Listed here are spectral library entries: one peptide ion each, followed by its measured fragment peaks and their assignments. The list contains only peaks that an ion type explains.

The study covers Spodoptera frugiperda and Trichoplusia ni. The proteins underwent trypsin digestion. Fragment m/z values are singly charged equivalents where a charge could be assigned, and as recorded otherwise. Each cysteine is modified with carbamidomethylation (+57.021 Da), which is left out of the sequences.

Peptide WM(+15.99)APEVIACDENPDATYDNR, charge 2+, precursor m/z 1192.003
141.102;4.2% (int. AP-CO)
159.092;41.2% (imm(W))
169.097;6.8% (int. AP)
175.119;15.3% (y1)
191.085;4.0% (int. M(+15.99)A-CO)
199.107;7.7% (int. PE-CO)
201.123;2.2% (int. EV-CO)
213.159;2.1% (int. VI)
219.080;5.4% (int. M(+15.99)A)
227.103;41.8% (int. PE)
229.118;5.5% (int. EV)
270.123;14.2% (b2-CH4SO)
272.135;12.9% (y2-NH3)
289.162;100.0% (y2)
298.140;22.0% (int. APE)
326.171;64.0% (int. PEV)
334.122;75.8% (b2)
341.161;27.5% (b3-CH4SO)
387.150;7.8% (b3-H2O)
397.209;23.7% (int. APEV)
404.189;10.9% (y3)
405.158;40.3% (b3)
439.256;17.9% (int. PEVI)
445.174;4.0% (int. M(+15.99)APE)
510.292;15.3% (int. PEVIA)
519.153;2.1% (int. CDEN)
550.229;3.5% (y4-NH3)
567.253;17.5% (y4)
631.251;5.3% (b5)
666.326;9.0% (b6-CH4SO)
668.300;24.0% (y5)
702.329;8.0% (a6)
722.318;3.2% (y6-NH3)
730.324;14.4% (b6)
739.336;78.7% (y6)
779.412;6.4% (b7-CH4SO)
815.412;2.3% (a7)
843.406;5.2% (b7)
854.364;6.3% (y7)
933.408;3.4% (y8-H2O)
934.397;4.4% (y8-NH3)
951.417;78.4% (y8)
1048.438;4.7% (y9-NH3)
1065.461;28.5% (y9)
1176.494;10.0% (y10-H2O)
1194.504;36.1% (y10)
1291.509;2.1% (y11-H2O)
1309.530;22.4% (y11)
1452.538;6.0% (y12-NH3)
1469.556;42.7% (y12)
1522.592;3.1% (y13-H2O)
1523.578;4.6% (y13-NH3)
1540.598;96.3% (y13)
1636.660;2.4% (y14-NH3)
1653.684;27.9% (y14)
1752.755;14.1% (y15)
1881.797;2.3% (y16)
1978.854;16.9% (y17)
2049.893;6.7% (y18)
Probability: 98%

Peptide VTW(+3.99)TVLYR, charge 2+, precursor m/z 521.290
112.087;2.4% (imm(R-NH3))
136.076;21.3% (imm(Y))
157.109;1.8% (y1-H2O)
158.092;7.2% (y1-NH3)
173.129;68.4% (a2)
175.119;42.2% (y1)
183.113;14.8% (b2-H2O)
185.164;1.5% (int. VL-CO)
201.123;40.5% (b2)
213.161;2.4% (int. VL)
249.160;4.4% (int. LY-CO)
274.119;8.5% (int. TW(+3.99)-H2O)
277.154;6.2% (int. LY)
292.129;22.2% (int. TW(+3.99))
314.207;4.7% (int. TVL)
321.156;18.0% (y2-NH3)
338.182;19.2% (y2)
373.187;4.5% (b3-H2O)
375.166;4.6% (int. TW(+3.99)T-H2O)
391.198;7.7% (b3)
393.175;4.3% (int. TW(+3.99)T)
434.240;11.5% (y3-NH3)
451.267;35.7% (y3)
474.234;3.1% (b4-H2O)
492.243;1.5% (b4)
533.309;2.2% (y4-NH3)
550.335;42.8% (y4)
633.371;6.2% (y5-H2O)
651.383;100.0% (y5)
823.446;10.3% (y6-H2O)
824.433;25.1% (y6-NH3)
841.456;78.2% (y6)
849.443;3.9% (b7-H2O)
924.493;9.0% (y7-H2O)
942.504;41.8% (y7)
Probability: 90%

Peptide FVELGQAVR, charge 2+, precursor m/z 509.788
112.087;5.5% (imm(R-NH3))
120.081;100.0% (imm(F))
158.092;15.7% (y1-NH3)
175.119;42.1% (y1)
219.149;66.3% (a2)
247.144;19.2% (b2)
299.172;3.3% (int. LGQ)
328.199;3.1% (y3-NH3)
345.224;5.6% (y3)
530.305;27.0% (y5)
643.388;23.6% (y6)
754.421;5.4% (y7-H2O)
772.431;52.6% (y7)
871.500;5.9% (y8)
Probability: 99%

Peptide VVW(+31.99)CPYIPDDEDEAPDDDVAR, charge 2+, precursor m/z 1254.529
133.043;2.1% (imm(C(cam)))
136.076;2.9% (imm(Y))
158.092;1.1% (y1-NH3)
171.149;8.9% (a2)
175.119;8.6% (y1)
199.144;9.7% (b2)
233.129;9.0% (int. PY-CO)
246.156;3.0% (y2)
258.090;2.1% (int. CP)
261.124;21.7% (int. PY)
318.146;3.8% (int. VW(+31.99))
328.114;1.9% (int. PDD)
345.225;15.3% (y3)
351.111;3.0% (int. W(+31.99)C-CO)
374.207;11.7% (int. PYI)
379.107;17.7% (int. W(+31.99)C)
389.217;1.6% (a3)
417.214;22.5% (b3)
421.154;16.3% (int. CPY)
460.252;18.6% (y4)
476.160;2.5% (int. W(+31.99)CP)
478.176;7.7% (int. VW(+31.99)C)
534.240;5.7% (int. CPYI)
542.206;1.0% (int. PDDDV)
549.250;3.9% (a4)
572.181;2.1% (int. PDDED)
575.281;14.0% (y5)
577.245;9.3% (b4)
639.222;8.0% (int. W(+31.99)CPY)
674.299;2.6% (b5)
690.308;1.1% (y6)
787.358;20.2% (y7)
809.365;4.5% (a6)
837.362;8.3% (b6)
858.396;13.7% (y8)
922.450;1.8% (a7)
950.444;2.2% (b7)
969.426;3.3% (y9-H2O)
987.438;13.8% (y9)
1231.504;9.5% (y11)
1346.534;13.2% (y12)
1461.569;3.0% (y13)
1540.609;4.9% (y14-H2O)
1558.614;100.0% (y14)
1671.702;4.0% (y15)
1834.761;1.0% (y16)
1931.818;10.2% (y17)
Probability: 90%